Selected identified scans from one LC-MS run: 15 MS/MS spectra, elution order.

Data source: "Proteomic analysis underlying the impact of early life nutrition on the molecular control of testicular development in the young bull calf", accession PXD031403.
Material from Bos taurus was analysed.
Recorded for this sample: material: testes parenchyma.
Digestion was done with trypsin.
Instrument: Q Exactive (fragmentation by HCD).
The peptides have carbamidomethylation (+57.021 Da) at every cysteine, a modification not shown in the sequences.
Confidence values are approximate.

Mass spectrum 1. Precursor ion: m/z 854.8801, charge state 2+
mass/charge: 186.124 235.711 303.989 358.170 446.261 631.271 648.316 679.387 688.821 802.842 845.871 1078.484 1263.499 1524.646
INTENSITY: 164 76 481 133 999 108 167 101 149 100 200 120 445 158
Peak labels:
446.261  y4+
648.316  y6+
1078.484  y10+
186.124  b2+
358.170  b4+
631.271  b7+
1263.499  b13+
845.871  precursor-H2O++
Candidates:
- GKGDSADTDDVSDPTTK, probability 0.90
Chemical formula: C67H109N19O33 | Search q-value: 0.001 | Protein match: Carboxypeptidase D (CPD, E1BLR9) | Location: 883-899 | Order not fixed by the main ion series: G1-K2, G3-D4, S5-D7, T8-V11, S12-D13, P14-K17

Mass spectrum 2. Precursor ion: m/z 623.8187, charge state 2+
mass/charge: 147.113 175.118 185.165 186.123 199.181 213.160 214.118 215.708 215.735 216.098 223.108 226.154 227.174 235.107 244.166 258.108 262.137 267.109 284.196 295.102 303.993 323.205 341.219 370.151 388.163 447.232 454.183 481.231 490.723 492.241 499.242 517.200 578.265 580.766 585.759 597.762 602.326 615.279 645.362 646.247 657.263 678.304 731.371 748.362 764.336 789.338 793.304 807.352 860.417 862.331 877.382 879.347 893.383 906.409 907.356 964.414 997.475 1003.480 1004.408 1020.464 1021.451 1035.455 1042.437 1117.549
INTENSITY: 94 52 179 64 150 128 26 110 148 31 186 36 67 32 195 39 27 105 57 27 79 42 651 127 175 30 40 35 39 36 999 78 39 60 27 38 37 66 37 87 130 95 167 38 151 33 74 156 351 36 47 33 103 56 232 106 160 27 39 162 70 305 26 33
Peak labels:
147.113  y1+
492.241  y5+
678.304  y7+
807.352  y8+
906.409  y9+
1020.464  y10+
227.174  b2+
341.219  b3+
789.338  y8-H2O+
323.205  b3-H2O+
199.181  a2+
Candidates:
- LINVEGEGNSSK, probability 0.99
Chemical formula: C51H87N15O21 | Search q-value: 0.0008 | Protein match: Coiled-coil domain containing 82 (CCDC82, F1MEZ4) | Location: 82-93 | Order not fixed by the main ion series: G6-E7, G8-S11

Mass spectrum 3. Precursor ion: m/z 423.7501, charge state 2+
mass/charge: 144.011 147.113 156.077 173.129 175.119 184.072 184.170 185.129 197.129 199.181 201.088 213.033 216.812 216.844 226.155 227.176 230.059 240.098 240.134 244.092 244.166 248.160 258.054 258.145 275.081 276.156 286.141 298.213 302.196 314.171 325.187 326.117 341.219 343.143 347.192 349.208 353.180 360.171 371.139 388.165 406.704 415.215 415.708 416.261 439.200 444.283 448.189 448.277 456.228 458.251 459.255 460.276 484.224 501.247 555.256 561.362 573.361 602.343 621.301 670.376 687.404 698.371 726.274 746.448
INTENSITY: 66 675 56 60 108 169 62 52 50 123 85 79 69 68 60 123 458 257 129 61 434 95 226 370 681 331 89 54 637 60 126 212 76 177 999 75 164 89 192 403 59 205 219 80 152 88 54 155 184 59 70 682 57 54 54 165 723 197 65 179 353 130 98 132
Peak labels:
147.113  y1+
248.160  y2+
349.208  y3+
448.277  y4+
561.362  y5+
286.141  b3+
258.145  a3+
Candidates:
- GDIIVTTK, probability 0.90
Chemical formula: C37H67N9O13 | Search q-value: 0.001 | Protein match: Exocyst complex component 2 (EXOC2, E1BDW9) | Location: 72-79 | Order not fixed by the main ion series: G1-I3
Probable second peptide in the scan: CNLLAEK (2+), giving b2+ 275.081, y2+ 276.156, y3+ 347.192, b3+ 388.165, y4+ 460.276, b4+ 501.247, y5+ 573.361, y6+ 687.404

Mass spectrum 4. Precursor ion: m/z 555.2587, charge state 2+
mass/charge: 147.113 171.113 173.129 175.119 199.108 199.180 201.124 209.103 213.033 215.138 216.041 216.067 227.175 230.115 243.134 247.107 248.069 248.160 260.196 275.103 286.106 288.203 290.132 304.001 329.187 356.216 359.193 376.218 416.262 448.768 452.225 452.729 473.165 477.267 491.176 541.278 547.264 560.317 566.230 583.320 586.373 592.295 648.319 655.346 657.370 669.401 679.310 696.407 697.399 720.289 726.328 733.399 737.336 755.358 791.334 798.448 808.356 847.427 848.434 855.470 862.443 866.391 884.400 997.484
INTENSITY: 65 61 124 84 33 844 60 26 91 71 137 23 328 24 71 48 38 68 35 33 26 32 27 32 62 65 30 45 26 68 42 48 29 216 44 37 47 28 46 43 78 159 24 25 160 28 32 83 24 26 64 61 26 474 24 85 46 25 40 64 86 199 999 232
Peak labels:
175.119  y1+
288.203  y2+
416.262  y3+
586.373  y5+
733.399  y6+
862.443  y7+
248.069  b2+
669.401  y6-CH4SO+
798.448  y7-CH4SO+
Candidates:
- SCEM(ox)GLQLR, probability 0.90
Chemical formula: C43H76N14O16S2 | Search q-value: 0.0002 | Protein match: Exosome complex component RRP41 (EXOSC4, Q7YRA3) | Location: 96-104 | Order not fixed by the main ion series: S1-C2, G5-L6
Probable second peptide in the scan: LLEYDTQTK (2+), giving y1+ 147.113, b2+ 227.175, y2+ 248.160, b3+ 356.216, y3+ 376.218, y4+ 477.267, y5+ 592.295, y6+ 755.358, y7+ 884.400, y8+ 997.484

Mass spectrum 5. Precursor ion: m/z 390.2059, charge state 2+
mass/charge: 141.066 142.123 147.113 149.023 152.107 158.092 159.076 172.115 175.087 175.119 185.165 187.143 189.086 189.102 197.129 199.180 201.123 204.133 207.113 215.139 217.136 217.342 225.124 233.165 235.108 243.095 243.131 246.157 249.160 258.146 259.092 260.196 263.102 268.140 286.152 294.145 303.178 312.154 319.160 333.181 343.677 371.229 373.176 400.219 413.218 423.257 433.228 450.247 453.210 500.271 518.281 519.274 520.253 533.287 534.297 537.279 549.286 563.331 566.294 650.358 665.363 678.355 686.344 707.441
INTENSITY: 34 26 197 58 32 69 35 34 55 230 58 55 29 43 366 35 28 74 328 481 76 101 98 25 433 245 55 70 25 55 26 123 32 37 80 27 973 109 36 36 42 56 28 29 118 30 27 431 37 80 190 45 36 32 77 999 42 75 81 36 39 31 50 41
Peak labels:
175.119  y1+
246.157  y2+
303.178  y3+
450.247  y4+
537.279  y5+
650.358  y6+
243.131  b2+
158.092  y1-NH3+
286.152  y3-NH3+
520.253  y5-NH3+
225.124  b2-H2O+
312.154  b3-H2O+
215.139  a2+
201.123  LS internal
207.113  SF-CO internal
235.108  SF internal
Candidates:
- ELSFGAR, probability 0.99
Chemical formula: C34H54N10O11 | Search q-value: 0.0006 | Protein match: Uridine 5'-monophosphate synthase (UMPS, P31754) | Location: 224-230 | Order not fixed by the main ion series: none

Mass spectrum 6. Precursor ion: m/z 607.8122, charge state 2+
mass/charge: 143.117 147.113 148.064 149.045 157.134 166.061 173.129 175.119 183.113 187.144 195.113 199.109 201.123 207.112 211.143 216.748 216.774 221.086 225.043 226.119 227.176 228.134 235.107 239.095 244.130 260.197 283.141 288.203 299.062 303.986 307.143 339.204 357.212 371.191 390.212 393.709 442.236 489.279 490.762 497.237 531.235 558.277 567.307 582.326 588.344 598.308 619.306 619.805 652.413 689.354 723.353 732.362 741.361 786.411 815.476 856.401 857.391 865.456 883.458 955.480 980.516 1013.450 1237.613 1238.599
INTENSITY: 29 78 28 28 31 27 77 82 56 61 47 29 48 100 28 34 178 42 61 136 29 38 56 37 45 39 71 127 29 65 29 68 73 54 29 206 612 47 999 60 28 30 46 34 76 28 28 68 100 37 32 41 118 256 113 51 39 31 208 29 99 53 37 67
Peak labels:
175.119  y1+
288.203  y2+
689.354  y7+
786.411  y8+
393.709  y8++
883.458  y9+
442.236  y9++
980.516  y10+
490.762  y10++
235.107  b2+
741.361  b8+
865.456  y9-H2O+
723.353  b8-H2O+
207.112  a2+
195.113  PP internal
371.191  AEGL internal
Candidates:
- SFPPPGSAEGLR, probability 0.99
Chemical formula: C54H83N15O17 | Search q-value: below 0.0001 | Protein match: Methylosome subunit pICln (CLNS1A, Q1LZ90) | Location: 6-17 | Order not fixed by the main ion series: S1-F2, G6-A8, E9-G10

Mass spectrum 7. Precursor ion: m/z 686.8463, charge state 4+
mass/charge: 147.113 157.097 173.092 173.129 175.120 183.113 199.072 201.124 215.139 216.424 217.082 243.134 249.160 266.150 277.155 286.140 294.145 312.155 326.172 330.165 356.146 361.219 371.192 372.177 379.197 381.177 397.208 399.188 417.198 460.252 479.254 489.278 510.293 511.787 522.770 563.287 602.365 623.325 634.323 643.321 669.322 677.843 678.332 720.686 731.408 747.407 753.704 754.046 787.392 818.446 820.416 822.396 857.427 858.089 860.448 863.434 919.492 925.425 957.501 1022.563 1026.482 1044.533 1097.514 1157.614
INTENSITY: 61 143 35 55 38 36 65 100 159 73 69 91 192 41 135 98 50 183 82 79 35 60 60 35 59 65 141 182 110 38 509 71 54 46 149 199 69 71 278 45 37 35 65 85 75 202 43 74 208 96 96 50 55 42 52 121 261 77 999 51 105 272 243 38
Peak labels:
147.113  y1+
1022.563  y10+
511.787  y10++
720.686  y20+++
753.704  y21+++
787.392  y22+++
820.416  y23+++
863.434  y24+++
157.097  b2+
286.140  b3+
Candidates:
- GVEVTVGHEQEEGGKWPHAGTAEVIK, probability 0.90
Chemical formula: C120H186N34O40 | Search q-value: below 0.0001 | Order not fixed by the main ion series: G1-V2, G7-W16, P17-I25
Probable second peptide in the scan: ESLSPEEIQSVR (2+), giving y1+ 175.120, b2+ 217.082, b3+ 330.165, y3+ 361.219, b4+ 417.198, y4+ 489.278, y5+ 602.365, y6+ 731.408, y7+ 860.448, y8+ 957.501, y9+ 1044.533, y10+ 1157.614

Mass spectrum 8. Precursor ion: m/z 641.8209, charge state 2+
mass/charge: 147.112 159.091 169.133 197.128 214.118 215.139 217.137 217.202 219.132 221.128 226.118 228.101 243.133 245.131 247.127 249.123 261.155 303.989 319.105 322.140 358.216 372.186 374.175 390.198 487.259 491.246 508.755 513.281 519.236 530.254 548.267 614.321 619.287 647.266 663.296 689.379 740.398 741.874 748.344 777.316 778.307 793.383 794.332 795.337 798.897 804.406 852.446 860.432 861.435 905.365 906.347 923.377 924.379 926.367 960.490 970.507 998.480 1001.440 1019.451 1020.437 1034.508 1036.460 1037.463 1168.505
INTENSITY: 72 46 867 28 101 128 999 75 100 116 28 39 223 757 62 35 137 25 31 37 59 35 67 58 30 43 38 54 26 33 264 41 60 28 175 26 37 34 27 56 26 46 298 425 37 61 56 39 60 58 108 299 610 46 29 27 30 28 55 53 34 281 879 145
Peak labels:
147.112  y1+
793.383  y6+
1034.508  y8+
249.123  b2+
508.755  y8-H2O++
619.287  b5-H2O+
748.344  b6-NH3+
221.128  a2+
Candidates:
- TFQIM(ox)QEELK, probability 0.90
Chemical formula: C56H91N13O19S | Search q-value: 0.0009 | Protein match: Golgin B1 (GOLGB1, A0AAA9SMB5) | Location: 2940-2949 | Order not fixed by the main ion series: T1-F2, Q3-I4, M5-L9
Probable second peptide in the scan: LMIEMDGTENK (2+), giving b2+ 245.131, y2+ 261.155, b3+ 358.216, y3+ 390.198, b4+ 487.259, y4+ 491.246, y5+ 548.267, y6+ 663.296, y7+ 794.332, y8+ 923.377, b9+ 1020.437, y9+ 1036.460

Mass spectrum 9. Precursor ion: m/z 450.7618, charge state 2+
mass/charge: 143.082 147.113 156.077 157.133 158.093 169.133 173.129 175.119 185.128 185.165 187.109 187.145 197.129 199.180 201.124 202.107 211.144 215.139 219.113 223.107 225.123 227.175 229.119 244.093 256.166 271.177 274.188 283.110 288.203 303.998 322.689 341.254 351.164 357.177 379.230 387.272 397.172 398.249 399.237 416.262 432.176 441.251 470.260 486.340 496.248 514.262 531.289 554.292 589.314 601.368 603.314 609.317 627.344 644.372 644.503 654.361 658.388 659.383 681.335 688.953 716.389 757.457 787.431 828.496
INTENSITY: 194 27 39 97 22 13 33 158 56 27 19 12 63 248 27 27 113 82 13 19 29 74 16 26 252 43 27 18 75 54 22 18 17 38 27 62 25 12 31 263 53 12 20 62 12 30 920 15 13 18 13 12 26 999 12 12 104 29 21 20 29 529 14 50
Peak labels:
175.119  y1+
274.188  y2+
387.272  y3+
486.340  y4+
601.368  y5+
658.388  y6+
158.093  y1-NH3+
225.123  b2-H2O+
397.172  b4-H2O+
215.139  a2+
Candidates:
- ELGDVLVR, probability 0.90
Chemical formula: C39H69N11O13 | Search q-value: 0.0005 | Protein match: Roundabout guidance receptor 2 (ROBO2, A0AAA9TNH6) | Location: 637-644 | Order not fixed by the main ion series: E1-L2

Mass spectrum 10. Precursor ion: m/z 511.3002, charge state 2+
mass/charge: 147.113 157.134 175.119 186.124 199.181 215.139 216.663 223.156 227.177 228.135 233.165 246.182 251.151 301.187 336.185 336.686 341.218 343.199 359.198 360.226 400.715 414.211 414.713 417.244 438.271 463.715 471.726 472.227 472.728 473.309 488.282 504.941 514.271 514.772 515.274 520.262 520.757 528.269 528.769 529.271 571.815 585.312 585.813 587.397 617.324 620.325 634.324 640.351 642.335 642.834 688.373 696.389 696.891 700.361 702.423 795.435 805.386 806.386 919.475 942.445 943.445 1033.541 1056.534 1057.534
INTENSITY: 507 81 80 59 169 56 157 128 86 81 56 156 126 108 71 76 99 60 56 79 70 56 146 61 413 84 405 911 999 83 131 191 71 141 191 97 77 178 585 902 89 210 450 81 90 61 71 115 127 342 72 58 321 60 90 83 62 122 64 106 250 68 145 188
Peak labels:
147.113  y1+
341.218  y3+
438.271  y4+
795.435  y7+
227.177  b2+
199.181  a2+
Candidates:
- LLELDPPPK, probability 0.90
Chemical formula: C48H80N10O14 | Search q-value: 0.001 | Order not fixed by the main ion series: E3-D5

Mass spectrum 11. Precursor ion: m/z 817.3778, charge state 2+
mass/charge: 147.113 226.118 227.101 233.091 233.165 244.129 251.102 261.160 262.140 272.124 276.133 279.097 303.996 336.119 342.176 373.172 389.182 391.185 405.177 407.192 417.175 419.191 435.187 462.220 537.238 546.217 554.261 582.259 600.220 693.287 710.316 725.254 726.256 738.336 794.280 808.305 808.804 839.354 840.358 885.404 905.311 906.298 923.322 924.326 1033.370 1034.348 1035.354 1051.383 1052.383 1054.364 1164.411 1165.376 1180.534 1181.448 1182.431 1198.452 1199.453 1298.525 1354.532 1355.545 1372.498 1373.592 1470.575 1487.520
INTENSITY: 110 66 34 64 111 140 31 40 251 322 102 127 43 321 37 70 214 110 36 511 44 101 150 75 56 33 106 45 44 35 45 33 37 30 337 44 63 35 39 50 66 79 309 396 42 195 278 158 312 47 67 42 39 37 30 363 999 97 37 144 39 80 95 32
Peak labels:
147.113  y1+
738.336  y6+
885.404  y7+
1373.592  y12+
261.160  b2+
373.172  y3-NH3+
233.165  a2+
Candidates:
- IFGTDSQFNAYNEK, probability 0.90
Chemical formula: C73H104N18O25 | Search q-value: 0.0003 | Protein match: SC4MOL protein (MSMO1, A6H7G3) | Location: 271-284 | Order not fixed by the main ion series: I1-F2, G3-Q7, N9-E13

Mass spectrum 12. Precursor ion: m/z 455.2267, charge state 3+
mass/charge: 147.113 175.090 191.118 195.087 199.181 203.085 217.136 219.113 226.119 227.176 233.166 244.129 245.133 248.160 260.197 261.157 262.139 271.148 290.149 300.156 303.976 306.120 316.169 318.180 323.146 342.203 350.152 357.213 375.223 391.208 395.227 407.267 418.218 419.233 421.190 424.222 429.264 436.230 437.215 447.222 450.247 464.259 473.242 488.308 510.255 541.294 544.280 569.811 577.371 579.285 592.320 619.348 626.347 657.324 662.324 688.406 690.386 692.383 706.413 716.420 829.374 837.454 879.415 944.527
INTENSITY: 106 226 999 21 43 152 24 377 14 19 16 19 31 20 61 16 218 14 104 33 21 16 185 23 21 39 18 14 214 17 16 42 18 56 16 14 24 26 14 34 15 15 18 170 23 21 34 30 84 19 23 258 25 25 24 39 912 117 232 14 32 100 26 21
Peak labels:
147.113  y1+
248.160  y2+
395.227  y3+
510.255  y4+
657.324  y5+
829.374  y7+
323.146  b3+
436.230  b4+
592.320  b6+
306.120  b3-NH3+
418.218  b4-H2O+
Candidates:
- QHGIVGDFDFTK, probability 0.90
Chemical formula: C62H90N16O19 | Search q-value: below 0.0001 | Protein match: Serine/threonine kinase 31 (STK31, A0AAA9TTV1) | Location: 870-881 | Order not fixed by the main ion series: Q1-G3
Probable second peptide in the scan: AFAMIIDK (2+), giving b2+ 219.113, y2+ 262.139, b3+ 290.149, y3+ 375.223, b4+ 421.190, y4+ 488.308, y5+ 619.348, y6+ 690.386, y7+ 837.454

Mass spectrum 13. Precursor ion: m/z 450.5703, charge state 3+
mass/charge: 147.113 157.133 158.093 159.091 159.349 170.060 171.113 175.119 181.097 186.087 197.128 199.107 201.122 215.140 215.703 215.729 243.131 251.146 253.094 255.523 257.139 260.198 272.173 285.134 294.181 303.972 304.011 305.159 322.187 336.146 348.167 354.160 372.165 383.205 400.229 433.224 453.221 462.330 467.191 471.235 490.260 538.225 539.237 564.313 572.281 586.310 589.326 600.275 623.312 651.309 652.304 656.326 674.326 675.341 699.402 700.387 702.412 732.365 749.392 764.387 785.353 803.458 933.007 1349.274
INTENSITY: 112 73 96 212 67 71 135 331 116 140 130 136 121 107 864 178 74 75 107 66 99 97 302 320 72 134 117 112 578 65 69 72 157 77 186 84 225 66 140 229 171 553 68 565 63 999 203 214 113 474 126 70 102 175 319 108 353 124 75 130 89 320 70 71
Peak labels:
175.119  y1+
272.173  y2+
400.229  y3+
586.310  y4+
699.402  y5+
253.094  b2+
467.191  b4+
538.225  b5+
651.309  b6+
764.387  b7+
158.093  y1-NH3+
383.205  y3-NH3+
623.312  a6+
159.091  imm. W
Candidates:
- HDVDALLWQPR, probability 0.99
Chemical formula: C61H92N18O17 | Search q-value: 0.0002 | Protein match: NudC domain-containing protein 1 (NUDCD1, A0A3Q1N2D0) | Location: 528-538 | Order not fixed by the main ion series: H1-D2, V3-D4
Probable second peptide in the scan: HFSVEGQLEFR (3+), giving b2+ 285.134, y2+ 322.187, b3+ 372.165, b4+ 471.235, y4+ 564.313, b5+ 600.275, y6+ 749.392, b7+ 785.353

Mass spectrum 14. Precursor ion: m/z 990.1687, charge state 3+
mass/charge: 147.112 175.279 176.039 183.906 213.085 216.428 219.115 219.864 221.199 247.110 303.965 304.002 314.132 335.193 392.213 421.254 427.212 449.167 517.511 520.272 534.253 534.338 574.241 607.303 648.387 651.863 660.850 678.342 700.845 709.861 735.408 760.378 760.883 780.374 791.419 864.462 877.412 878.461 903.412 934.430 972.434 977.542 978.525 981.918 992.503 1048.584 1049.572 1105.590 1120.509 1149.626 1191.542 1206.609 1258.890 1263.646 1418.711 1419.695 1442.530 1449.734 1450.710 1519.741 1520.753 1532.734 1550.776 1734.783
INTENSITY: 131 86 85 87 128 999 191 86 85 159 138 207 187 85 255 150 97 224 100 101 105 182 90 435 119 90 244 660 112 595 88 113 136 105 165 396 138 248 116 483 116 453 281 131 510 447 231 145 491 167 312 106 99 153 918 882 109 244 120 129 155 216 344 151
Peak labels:
147.112  y1+
335.193  y3+
392.213  y4+
520.272  y5+
607.303  y6+
678.342  y7+
791.419  y8+
878.461  y9+
992.503  y10+
1105.590  y11+
1206.609  y12+
1418.711  y14+
709.861  y14++
1519.741  y15+
760.378  y15++
421.254  b4+
534.338  b5+
648.387  b6+
735.408  b7+
864.462  b8+
977.542  b9+
1048.584  b10+
1149.626  b11+
1263.646  b12+
660.850  b13++
1449.734  b14+
1550.776  b15+
700.845  y14-H2O++
213.085  PD internal
314.132  TPD internal
760.883  y15++ isotope
1520.753  y15+ isotope
Candidates:
- HGIILNSEIATNGETPDTLNSIASQGSTK, probability 0.99
Chemical formula: C124H206N36O48 | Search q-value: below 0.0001 | Protein match: LRR binding FLII interacting protein 1 (LRRFIP1, A0A3Q1MHP5) | Location: 482-510 | Order not fixed by the main ion series: H1-I4, P16-D17, S27-T28
Probable second peptide in the scan: M(ox)VSDINNAWGCLEQAEK (2+), giving b2+ 247.110, b4+ 449.167, y7+ 877.412, y8+ 934.430, y9+ 1120.509, y10+ 1191.542, y15+ 1734.783

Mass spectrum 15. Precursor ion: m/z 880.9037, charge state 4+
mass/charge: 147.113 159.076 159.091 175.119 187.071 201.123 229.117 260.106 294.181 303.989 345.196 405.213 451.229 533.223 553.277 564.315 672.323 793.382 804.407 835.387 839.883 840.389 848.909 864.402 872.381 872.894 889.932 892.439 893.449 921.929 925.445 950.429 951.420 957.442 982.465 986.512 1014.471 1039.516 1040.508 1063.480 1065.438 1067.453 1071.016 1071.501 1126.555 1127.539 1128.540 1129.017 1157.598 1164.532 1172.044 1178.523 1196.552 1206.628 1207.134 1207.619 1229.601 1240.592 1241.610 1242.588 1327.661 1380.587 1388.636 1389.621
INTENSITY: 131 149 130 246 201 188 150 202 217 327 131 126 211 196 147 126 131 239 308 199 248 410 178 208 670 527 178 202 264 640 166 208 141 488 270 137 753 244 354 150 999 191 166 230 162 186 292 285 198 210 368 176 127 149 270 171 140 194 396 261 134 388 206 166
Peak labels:
147.113  y1+
294.181  y2+
553.277  y4+
872.381  y13++
921.929  y14++
957.442  y15++
1014.471  y16++
1071.016  y17++
1128.540  y18++
1172.044  y19++
187.071  b2+
672.323  b6+
835.387  b7+
1065.438  b9+
533.223  b9++
1178.523  b10+
1380.587  b12+
839.883  b15++
405.213  y3-NH3+
889.932  y14-CH4SO++
925.445  y15-CH4SO++
982.465  y16-CH4SO++
159.076  a2+
201.123  LS internal
229.117  DL internal
260.106  MQ internal
159.091  imm. W
840.389  b15++ isotope
Candidates:
- DALKDEYDDLSDLNAVQM(ox)ESVREWEMQFK, probability 0.95
Chemical formula: C151H230N38O55S2 | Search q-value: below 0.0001 | Protein match: Membrane-associated progesterone receptor component 1 (PGRMC2, F6QJJ8) | Location: 187-215 | Order not fixed by the main ion series: D1-A2, L3-E6, Q17-E25, M26-Q27